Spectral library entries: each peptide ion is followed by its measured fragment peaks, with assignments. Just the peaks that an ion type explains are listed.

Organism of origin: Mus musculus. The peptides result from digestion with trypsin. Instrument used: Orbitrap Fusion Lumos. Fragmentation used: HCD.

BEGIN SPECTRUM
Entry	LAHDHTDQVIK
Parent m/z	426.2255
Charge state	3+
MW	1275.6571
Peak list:
1) 129.102  100 [y1-H2O]
2) 130.086  37 [y1-NH3]
3) 147.113  61 [y1]
4) 157.133  27 [a2]
5) 244.165  54 [y4++]
6) 260.197  22 [y2]
7) 364.855  11 [y9+++]
8) 459.707  24 [b8++]
9) 546.774  26 [y9++]
10) 582.294  26 [y10++]
11) 840.460  13 [y7]
12) 918.405  16 [b8]
13) 955.480  15 [y8]
END SPECTRUM
Confidence: 99%